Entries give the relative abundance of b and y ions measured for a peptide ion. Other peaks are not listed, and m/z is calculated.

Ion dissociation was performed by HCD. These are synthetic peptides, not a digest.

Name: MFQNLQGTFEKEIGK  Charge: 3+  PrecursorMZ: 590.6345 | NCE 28
- Peak: 147.113, Intensity: 7 "y1"
- Peak: 204.134, Intensity: 24 "y2"
- Peak: 279.116, Intensity: 34 "b2"
- Peak: 287.682, Intensity: 1 "y5++"
- Peak: 317.218, Intensity: 14 "y3"
- Peak: 407.175, Intensity: 10 "b3"
- Peak: 425.737, Intensity: 6 "y7++"
- Peak: 446.261, Intensity: 7 "y4"
- Peak: 476.261, Intensity: 4 "y8++"
- Peak: 504.772, Intensity: 17 "y9++"
- Peak: 521.218, Intensity: 6 "b4"
- Peak: 568.801, Intensity: 23 "y10++"
- Peak: 574.356, Intensity: 7 "y5"
- Peak: 625.343, Intensity: 20 "y11++"
- Peak: 634.302, Intensity: 6 "b5"
- Peak: 682.364, Intensity: 69 "y12++"
- Peak: 703.398, Intensity: 7 "y6"
- Peak: 746.394, Intensity: 100 "y13++"
- Peak: 819.928, Intensity: 79 "y14++"
- Peak: 850.467, Intensity: 10 "y7"
- Peak: 951.515, Intensity: 4 "y8"
- Peak: 1008.536, Intensity: 23 "y9"
- Peak: 1136.595, Intensity: 10 "y10"
- Peak: 1249.679, Intensity: 3 "y11"
- Peak: 1363.722, Intensity: 3 "y12"

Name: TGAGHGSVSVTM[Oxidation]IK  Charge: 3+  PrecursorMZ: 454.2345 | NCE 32
- Peak: 147.113, Intensity: 29 "y1"
- Peak: 159.076, Intensity: 42 "b2"
- Peak: 212.601, Intensity: 5 "b5++"
- Peak: 230.114, Intensity: 3 "b3"
- Peak: 260.197, Intensity: 30 "y2"
- Peak: 284.627, Intensity: 7 "b7++"
- Peak: 334.162, Intensity: 2 "b8++"
- Peak: 407.232, Intensity: 20 "y3"
- Peak: 424.194, Intensity: 10 "b5"
- Peak: 427.212, Intensity: 4 "b10++"
- Peak: 481.215, Intensity: 5 "b6"
- Peak: 508.280, Intensity: 100 "y4"
- Peak: 537.784, Intensity: 23 "y10++"
- Peak: 551.253, Intensity: 8 "b12++"
- Peak: 568.247, Intensity: 29 "b7"
- Peak: 601.814, Intensity: 13 "y12++"
- Peak: 607.348, Intensity: 26 "y5"
- Peak: 630.324, Intensity: 26 "y13++"
- Peak: 667.316, Intensity: 13 "b8"
- Peak: 694.380, Intensity: 60 "y6"
- Peak: 754.348, Intensity: 15 "b9"
- Peak: 793.449, Intensity: 7 "y7"
- Peak: 853.416, Intensity: 4 "b10"
- Peak: 880.481, Intensity: 11 "y8"
- Peak: 937.502, Intensity: 37 "y9"
- Peak: 954.464, Intensity: 2 "b11"

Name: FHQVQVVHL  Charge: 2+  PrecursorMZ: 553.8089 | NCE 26
- Peak: 269.161, Intensity: 50 "y2"
- Peak: 285.135, Intensity: 100 "b2"
- Peak: 368.229, Intensity: 10 "y3"
- Peak: 370.198, Intensity: 2 "b6++"
- Peak: 413.193, Intensity: 27 "b3"
- Peak: 467.298, Intensity: 7 "y4"
- Peak: 480.275, Intensity: 59 "y8++"
- Peak: 488.262, Intensity: 43 "b8++"
- Peak: 512.262, Intensity: 11 "b4"
- Peak: 595.356, Intensity: 12 "y5"
- Peak: 640.320, Intensity: 8 "b5"
- Peak: 694.425, Intensity: 27 "y6"
- Peak: 739.389, Intensity: 18 "b6"
- Peak: 822.483, Intensity: 69 "y7"
- Peak: 838.457, Intensity: 33 "b7"
- Peak: 959.542, Intensity: 1 "y8"

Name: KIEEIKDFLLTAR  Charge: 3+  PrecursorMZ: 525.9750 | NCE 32
- Peak: 175.119, Intensity: 12 "y1"
- Peak: 230.648, Intensity: 2 "y4++"
- Peak: 242.186, Intensity: 11 "b2"
- Peak: 246.156, Intensity: 7 "y2"
- Peak: 347.204, Intensity: 46 "y3"
- Peak: 360.724, Intensity: 1 "y6++"
- Peak: 371.229, Intensity: 5 "b3"
- Peak: 428.742, Intensity: 12 "b7++"
- Peak: 460.288, Intensity: 100 "y4"
- Peak: 482.285, Intensity: 17 "y8++"
- Peak: 500.271, Intensity: 8 "b4"
- Peak: 502.277, Intensity: 8 "b8++"
- Peak: 538.827, Intensity: 12 "y9++"
- Peak: 558.819, Intensity: 3 "b9++"
- Peak: 573.372, Intensity: 51 "y5"
- Peak: 603.348, Intensity: 6 "y10++"
- Peak: 613.356, Intensity: 16 "b5"
- Peak: 667.869, Intensity: 35 "y11++"
- Peak: 720.440, Intensity: 42 "y6"
- Peak: 724.411, Intensity: 34 "y12++"
- Peak: 741.451, Intensity: 6 "b6"
- Peak: 835.467, Intensity: 59 "y7"
- Peak: 856.477, Intensity: 4 "b7"
- Peak: 963.562, Intensity: 18 "y8"
- Peak: 1003.546, Intensity: 3 "b8"
- Peak: 1076.646, Intensity: 5 "y9"
- Peak: 1116.630, Intensity: 1 "b9"
- Peak: 1205.689, Intensity: 3 "y10"

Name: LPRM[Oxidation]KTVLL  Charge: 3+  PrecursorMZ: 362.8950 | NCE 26
- Peak: 132.102, Intensity: 58 "y1"
- Peak: 211.144, Intensity: 2 "b2"
- Peak: 245.186, Intensity: 12 "y2"
- Peak: 321.691, Intensity: 4 "b5++"
- Peak: 367.245, Intensity: 3 "b3"
- Peak: 372.215, Intensity: 13 "b6++"
- Peak: 421.749, Intensity: 100 "b7++"
- Peak: 438.770, Intensity: 3 "y7++"
- Peak: 478.292, Intensity: 54 "b8++"
- Peak: 487.297, Intensity: 79 "y8++"
- Peak: 514.281, Intensity: 1 "b4"
- Peak: 642.376, Intensity: 6 "b5"
- Peak: 743.423, Intensity: 5 "b6"
- Peak: 842.492, Intensity: 17 "b7"

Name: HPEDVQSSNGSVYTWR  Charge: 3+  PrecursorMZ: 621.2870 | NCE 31
- Peak: 175.119, Intensity: 16 "y1"
- Peak: 235.119, Intensity: 14 "b2"
- Peak: 361.198, Intensity: 13 "y2"
- Peak: 462.246, Intensity: 35 "y3"
- Peak: 479.188, Intensity: 22 "b4"
- Peak: 526.226, Intensity: 9 "b10++"
- Peak: 578.257, Intensity: 52 "b5"
- Peak: 625.309, Intensity: 100 "y4"
- Peak: 706.315, Intensity: 40 "b6"
- Peak: 724.378, Intensity: 40 "y5"
- Peak: 793.348, Intensity: 15 "b7"
- Peak: 811.410, Intensity: 20 "y6"
- Peak: 868.431, Intensity: 46 "y7"
- Peak: 982.474, Intensity: 22 "y8"
- Peak: 1156.538, Intensity: 11 "y10"

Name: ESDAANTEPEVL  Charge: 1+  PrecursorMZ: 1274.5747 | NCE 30
- Peak: 231.170, Intensity: 9 "y2"
- Peak: 332.109, Intensity: 19 "b3"
- Peak: 403.146, Intensity: 25 "b4"
- Peak: 457.266, Intensity: 100 "y4"
- Peak: 474.183, Intensity: 21 "b5"
- Peak: 588.226, Intensity: 16 "b6"
- Peak: 689.274, Intensity: 20 "b7"
- Peak: 818.316, Intensity: 15 "b8"